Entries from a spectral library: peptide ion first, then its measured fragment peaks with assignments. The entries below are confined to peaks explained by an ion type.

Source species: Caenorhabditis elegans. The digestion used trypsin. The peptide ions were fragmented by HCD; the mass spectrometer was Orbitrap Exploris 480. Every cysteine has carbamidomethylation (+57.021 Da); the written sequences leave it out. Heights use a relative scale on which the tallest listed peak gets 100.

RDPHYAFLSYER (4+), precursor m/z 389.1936
120.080 <100.0> (imm(F))
136.075 <72.8> (imm(Y))
173.128 <19.1> (LS-CO internal)
175.118 <45.9> (y(1))
201.122 <30.1> (LS internal)
213.087 <6.9> (DP internal)
233.163 <41.4> (FL-CO internal)
253.626 <18.6> (b(4)++)
261.158 <8.3> (FL internal)
272.134 <56.7> (b(2))
304.161 <24.9> (y(2))
335.156 <41.7> (b(5)++)
370.676 <74.9> (b(6)++)
444.209 <10.0> (b(7)++)
467.222 <34.3> (y(3))
506.243 <28.8> (b(4))
554.257 <41.9> (y(4))
616.284 <9.9> (PHYAF internal)
649.334 <6.4> (y(5)-H2O)
740.342 <10.1> (b(6))
How sure: 99%

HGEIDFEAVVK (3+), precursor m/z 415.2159
120.080 <100.0> (imm(F))
129.102 <28.9> (y(1)-H2O)
130.086 <16.4> (y(1)-NH3)
143.118 <7.2> (AV-CO internal)
147.112 <35.6> (y(1))
171.112 <11.1> (AV internal)
195.087 <14.2> (b(2))
201.086 <7.2> (EA internal)
228.170 <3.5> (y(2)-H2O)
246.180 <29.2> (y(2))
249.123 <3.8> (FE-CO internal)
277.117 <7.2> (FE internal)
282.145 <3.5> (GEI-H2O internal)
300.155 <8.4> (GEI internal)
306.118 <10.8> (b(3)-H2O)
324.129 <27.5> (b(3))
345.250 <7.1> (y(3))
348.154 <5.8> (FEA internal)
409.220 <6.2> (a(4))
437.211 <28.1> (b(4))
447.225 <3.3> (FEAV internal)
527.313 <10.6> (y(5)-H2O)
534.227 <6.1> (b(5)-H2O)
545.327 <19.5> (y(5))
552.239 <63.9> (b(5))
671.316 <3.7> (a(6))
692.390 <10.9> (y(6))
699.308 <13.6> (b(6))
How sure: 99%

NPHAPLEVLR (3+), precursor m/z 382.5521
158.092 <12.1> (y(1)-NH3)
175.118 <64.9> (y(1))
181.108 <9.1> (HA-CO internal)
183.148 <23.4> (PL-CO internal)
185.164 <13.3> (VL-CO internal)
209.103 <35.6> (HA internal)
211.142 <14.0> (PL internal)
213.159 <8.3> (VL internal)
235.117 <17.5> (PH internal)
271.175 <14.7> (y(2)-NH3)
288.201 <52.3> (y(2))
331.148 <36.8> (b(3)-H2O)
387.270 <63.1> (y(3))
402.189 <10.2> (b(4)-H2O)
403.170 <15.3> (b(4)-NH3)
419.237 <13.4> (HAPL internal)
420.195 <34.4> (b(4))
498.298 <29.8> (y(4)-H2O)
516.310 <100.0> (y(4))
629.396 <8.0> (y(5))
630.331 <10.0> (b(6))
797.489 <7.1> (y(7))
How sure: 99%

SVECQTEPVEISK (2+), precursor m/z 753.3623
129.102 <19.0> (y(1)-H2O)
133.042 <12.6> (imm(C(cam)))
147.112 <15.5> (y(1))
159.112 <90.6> (a(2))
187.107 <61.9> (b(2))
234.145 <40.9> (y(2))
262.086 <9.0> (EC-CO internal)
272.069 <18.8> (EC-H2O internal)
289.096 <24.9> (CQ internal)
290.079 <16.4> (EC internal)
316.148 <19.4> (b(3))
326.167 <13.5> (EPV internal)
347.227 <23.5> (y(3))
400.127 <13.9> (ECQ-H2O internal)
418.139 <8.8> (ECQ internal)
476.265 <18.6> (y(4))
586.778 <12.0> (y(10)-H2O++)
587.276 <16.0> (y(10)-NH3++)
595.780 <12.3> (y(10)++)
672.391 <100.0> (y(6))
687.275 <8.5> (b(6)-H2O)
783.423 <14.9> (y(7)-H2O)
801.439 <32.0> (y(7))
884.456 <9.4> (y(8)-H2O)
902.480 <70.8> (y(8))
1012.523 <11.0> (y(9)-H2O)
1013.509 <23.6> (y(9)-NH3)
1030.535 <22.6> (y(9))
1190.555 <32.7> (y(10))
1301.604 <8.8> (y(11)-H2O)
1319.605 <21.6> (y(11))
How sure: 99%